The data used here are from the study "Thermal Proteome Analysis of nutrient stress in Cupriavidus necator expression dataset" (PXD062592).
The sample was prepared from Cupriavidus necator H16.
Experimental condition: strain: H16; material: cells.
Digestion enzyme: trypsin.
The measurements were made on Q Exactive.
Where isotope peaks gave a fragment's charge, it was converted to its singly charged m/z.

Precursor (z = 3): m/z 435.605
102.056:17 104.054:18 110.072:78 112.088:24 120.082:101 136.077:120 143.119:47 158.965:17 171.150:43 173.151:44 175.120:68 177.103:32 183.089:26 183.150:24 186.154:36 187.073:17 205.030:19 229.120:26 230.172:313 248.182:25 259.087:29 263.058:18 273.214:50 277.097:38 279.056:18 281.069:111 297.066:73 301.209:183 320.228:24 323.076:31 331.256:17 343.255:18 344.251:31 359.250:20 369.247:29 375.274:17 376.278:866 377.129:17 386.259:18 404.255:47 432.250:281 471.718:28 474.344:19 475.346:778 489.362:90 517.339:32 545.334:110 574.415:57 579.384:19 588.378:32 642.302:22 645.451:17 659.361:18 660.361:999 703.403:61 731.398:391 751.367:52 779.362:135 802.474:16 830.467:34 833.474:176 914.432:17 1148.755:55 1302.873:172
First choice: (+229.16)-AMIDAVVK(+229.16)
Estimated probability: 0.99
Also possible: nothing close
Modifications: a TMT 6/10/11-plex tag on the N-terminus and a TMT 6/10/11-plex tag on K8
Molecular formula: C53[13C]8H107N11[15N]2O15S
Calculated mass: 1303.7939 Da
Intensity explained: 68%
Cleavages seen: 7 of 7
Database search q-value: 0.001
Protein: Probable extra-cytoplasmic solute receptor,putative component of transport system, tripartite tricarboxylate transport (TTT) family (H16_A3718, Q0K5E7)
Taxon: Cupriavidus necator
Measured neutral mass: 1303.793 Da
Order taken from the database: none
Peak labels: [(104.054, "imm. M"), (187.073, "int. DA"), (229.120, "int. ID"), (230.172, "tag ion"), (273.214, "a1+"), (301.209, "b1+"), (359.250, "y1-NH3+"), (376.278, "y1+"), (404.255, "a2+"), (432.250, "b2+"), (475.346, "y2+"), (517.339, "a3+"), (545.334, "b3+"), (574.415, "y3+"), (645.451, "y4+"), (660.361, "b4+"), (703.403, "a5+"), (731.398, "b5+"), (802.474, "a6+"), (830.467, "b6+")]